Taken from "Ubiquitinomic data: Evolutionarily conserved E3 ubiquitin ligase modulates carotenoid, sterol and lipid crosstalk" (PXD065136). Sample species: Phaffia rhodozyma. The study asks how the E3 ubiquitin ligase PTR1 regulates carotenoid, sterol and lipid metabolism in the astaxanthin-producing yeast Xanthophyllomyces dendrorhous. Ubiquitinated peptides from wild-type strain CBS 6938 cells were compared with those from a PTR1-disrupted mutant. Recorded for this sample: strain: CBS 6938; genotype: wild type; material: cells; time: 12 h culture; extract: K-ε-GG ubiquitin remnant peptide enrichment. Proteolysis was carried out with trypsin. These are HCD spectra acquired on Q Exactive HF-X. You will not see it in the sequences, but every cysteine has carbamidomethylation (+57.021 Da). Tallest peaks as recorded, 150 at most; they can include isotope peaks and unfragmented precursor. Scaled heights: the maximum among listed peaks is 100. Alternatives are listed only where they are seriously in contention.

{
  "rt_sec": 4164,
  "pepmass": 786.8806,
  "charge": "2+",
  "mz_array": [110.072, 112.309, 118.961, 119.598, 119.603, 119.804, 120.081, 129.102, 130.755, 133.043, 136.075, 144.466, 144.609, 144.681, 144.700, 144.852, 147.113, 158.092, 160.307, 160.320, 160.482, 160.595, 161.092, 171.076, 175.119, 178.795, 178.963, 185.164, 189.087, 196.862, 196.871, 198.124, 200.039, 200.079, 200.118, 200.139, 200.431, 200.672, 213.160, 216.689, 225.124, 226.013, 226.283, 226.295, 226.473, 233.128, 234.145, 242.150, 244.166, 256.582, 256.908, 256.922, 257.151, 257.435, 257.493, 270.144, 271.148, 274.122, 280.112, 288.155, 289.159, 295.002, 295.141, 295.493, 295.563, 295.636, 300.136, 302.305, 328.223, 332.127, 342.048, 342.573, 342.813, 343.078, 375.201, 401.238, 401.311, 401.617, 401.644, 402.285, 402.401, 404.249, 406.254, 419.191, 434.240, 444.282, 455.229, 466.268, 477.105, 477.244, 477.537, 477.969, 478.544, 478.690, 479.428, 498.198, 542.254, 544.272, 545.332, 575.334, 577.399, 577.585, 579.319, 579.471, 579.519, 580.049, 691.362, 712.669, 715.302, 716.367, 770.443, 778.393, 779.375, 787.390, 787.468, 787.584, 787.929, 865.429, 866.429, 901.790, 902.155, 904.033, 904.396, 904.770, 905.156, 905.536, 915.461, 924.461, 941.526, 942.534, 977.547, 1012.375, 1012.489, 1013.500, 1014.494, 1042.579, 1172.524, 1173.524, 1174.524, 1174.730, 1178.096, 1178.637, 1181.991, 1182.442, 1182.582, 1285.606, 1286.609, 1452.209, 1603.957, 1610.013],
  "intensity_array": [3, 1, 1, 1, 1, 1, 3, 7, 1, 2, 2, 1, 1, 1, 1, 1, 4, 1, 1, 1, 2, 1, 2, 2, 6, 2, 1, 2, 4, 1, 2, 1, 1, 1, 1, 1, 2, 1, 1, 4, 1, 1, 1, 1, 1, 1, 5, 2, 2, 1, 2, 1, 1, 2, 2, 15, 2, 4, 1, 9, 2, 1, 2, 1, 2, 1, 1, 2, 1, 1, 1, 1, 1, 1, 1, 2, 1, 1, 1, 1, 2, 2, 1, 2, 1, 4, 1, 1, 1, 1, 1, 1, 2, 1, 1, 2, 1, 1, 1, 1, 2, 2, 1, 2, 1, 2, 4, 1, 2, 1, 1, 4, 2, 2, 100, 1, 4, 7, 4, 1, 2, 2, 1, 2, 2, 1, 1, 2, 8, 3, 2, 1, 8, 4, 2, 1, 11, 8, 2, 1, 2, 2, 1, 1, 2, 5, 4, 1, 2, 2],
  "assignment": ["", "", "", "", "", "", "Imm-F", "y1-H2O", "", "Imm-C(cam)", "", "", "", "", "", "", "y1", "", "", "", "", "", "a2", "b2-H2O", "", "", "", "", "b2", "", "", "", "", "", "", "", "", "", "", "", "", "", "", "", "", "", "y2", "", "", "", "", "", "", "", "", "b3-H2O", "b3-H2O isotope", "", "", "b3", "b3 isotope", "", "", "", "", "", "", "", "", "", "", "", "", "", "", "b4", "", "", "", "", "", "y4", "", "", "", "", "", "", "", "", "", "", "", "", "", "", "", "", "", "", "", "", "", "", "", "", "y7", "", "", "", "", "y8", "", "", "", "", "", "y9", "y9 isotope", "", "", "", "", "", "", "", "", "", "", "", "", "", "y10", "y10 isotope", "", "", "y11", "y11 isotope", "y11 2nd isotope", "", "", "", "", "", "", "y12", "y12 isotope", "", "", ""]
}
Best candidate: TSVICFSSGTEGLSK (prob. 0.99)
Theoretical neutral mass: 1571.7501 Da; Precursor mass error: -2.2 ppm; Share of listed intensity explained: 29%; Bond coverage: 10 of 14; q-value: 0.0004; Protein match: Acyl-CoA synthetase (A0A0F7SHD1); Residues the ladder does not order: T1-S2, G9-E11, G12-L13